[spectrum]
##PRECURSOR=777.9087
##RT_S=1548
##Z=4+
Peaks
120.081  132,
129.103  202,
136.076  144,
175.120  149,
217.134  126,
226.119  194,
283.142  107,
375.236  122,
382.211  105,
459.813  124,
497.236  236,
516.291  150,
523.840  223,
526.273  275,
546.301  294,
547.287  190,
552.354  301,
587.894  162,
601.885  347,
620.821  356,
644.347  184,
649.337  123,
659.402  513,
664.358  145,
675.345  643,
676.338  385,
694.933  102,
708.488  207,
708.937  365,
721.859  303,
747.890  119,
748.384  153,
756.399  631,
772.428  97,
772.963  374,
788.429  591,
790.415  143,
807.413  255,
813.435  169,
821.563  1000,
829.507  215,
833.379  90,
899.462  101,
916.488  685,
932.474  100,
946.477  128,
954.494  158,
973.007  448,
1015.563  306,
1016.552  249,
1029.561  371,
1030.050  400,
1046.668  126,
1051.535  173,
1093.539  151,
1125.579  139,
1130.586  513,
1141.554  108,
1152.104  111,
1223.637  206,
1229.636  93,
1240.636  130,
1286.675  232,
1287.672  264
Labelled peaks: y1 +R 175.12, y4 +NQV 516.29, y5 +Q 644.35, y6 +Y 807.41, y7 +F 954.49, y8 +P 1051.54, y8(2+) 526.27, y15(2+) 932.47, b5 664.36, b17(2+) 973.01, immonium F 120.08, immonium Y 136.08
Call: LLYHHPVTGQVVAREEDIPFYQNQVR
Match confidence: probable
Lower-ranked matches: -
Formula: C141H214N40O40
Precursor error: +3.7 ppm
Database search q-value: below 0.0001
Precursor neutral mass: 3107.606 Da
Likely also present: IGKKPIALPQGVDVQIEGNTVR (3+, m/z 778.12): y3 375.24, y5 546.30, y6 675.35, y7 788.43, b8 821.56, y8 916.49, y9 1015.56, y10 1130.59, y12 1286.68

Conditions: Sample from Desulfofundulus sp. TPOSR. Sample conditions: strain: TPOSR (DSM 110707); genome: GCF_011393055.1; material: cells; treatment: lactate (20 mM) as electron donor; time: mid-exponential phase. The protease used was trypsin. The measurements used Orbitrap Exploris 480 as the mass spectrometer and HCD for fragmentation.